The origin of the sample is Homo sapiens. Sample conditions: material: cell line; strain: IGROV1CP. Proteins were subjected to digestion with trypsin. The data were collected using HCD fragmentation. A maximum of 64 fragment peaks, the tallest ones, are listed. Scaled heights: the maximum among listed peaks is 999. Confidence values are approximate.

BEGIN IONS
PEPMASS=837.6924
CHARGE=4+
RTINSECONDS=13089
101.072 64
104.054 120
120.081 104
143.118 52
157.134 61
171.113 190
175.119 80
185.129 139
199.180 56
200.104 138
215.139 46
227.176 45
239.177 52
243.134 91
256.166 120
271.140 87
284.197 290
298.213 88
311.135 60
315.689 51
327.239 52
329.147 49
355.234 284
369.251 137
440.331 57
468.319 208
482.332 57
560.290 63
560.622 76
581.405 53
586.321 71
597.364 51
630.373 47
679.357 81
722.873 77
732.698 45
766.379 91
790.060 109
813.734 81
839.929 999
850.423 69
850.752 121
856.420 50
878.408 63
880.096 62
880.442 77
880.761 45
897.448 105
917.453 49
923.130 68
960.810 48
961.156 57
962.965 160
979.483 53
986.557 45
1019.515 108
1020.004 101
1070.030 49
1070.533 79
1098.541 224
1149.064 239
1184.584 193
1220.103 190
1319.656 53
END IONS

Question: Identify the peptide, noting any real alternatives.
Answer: VALALLEAQAATGTIMDPHSPESLSVDEAVRR
Reliability: very strong, 99%
Other contenders: none

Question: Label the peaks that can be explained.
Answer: 101.072 imm(Q), 104.054 imm(M), 143.118 a2+, 157.134 internal AL-CO, 171.113 b2+, 175.119 y1+, 185.129 internal AL, 199.180 internal LL-CO, 200.104 internal AQ, 215.139 internal TI, 227.176 internal LL, 243.134 internal LE, 256.166 internal ALA, 271.140 internal AQA, 284.197 b3+, 298.213 internal LAL, 311.135 internal EAQ-H2O, 315.689 y5++, 327.239 a4+, 329.147 internal EAQ, 355.234 b4+, 369.251 internal ALAL, 468.319 b5+, 560.290 y15+++, 560.622 y15+++ iso1, 581.405 b6+, 630.373 y5+, 679.357 y12++, 722.873 y13++, 732.698 y20+++, 766.379 y21+++, 790.060 y22+++, 813.734 y23+++, 839.929 y15++, 856.420 y24+++, 880.096 y25+++, 897.448 y16++, 960.810 y27+++, 962.965 y17++, 1019.515 y18++, 1070.030 y19++, 1070.533 y19++ iso1, 1098.541 y20++, 1149.064 y21++, 1184.584 y22++, 1220.103 y23++, 1319.656 y25++

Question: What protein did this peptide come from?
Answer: Epiplakin (EPPK1, P58107), residues 959 to 990.

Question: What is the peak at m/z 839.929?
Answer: m/z 839.929 is labelled y15++, which refers to the last 15 residues (PHSPESLSVDEAVRR), charge 2+.

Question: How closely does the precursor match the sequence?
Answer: Computed m/z 837.6871, giving +6.4 ppm error.

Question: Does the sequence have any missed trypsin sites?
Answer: missed=1; after R31.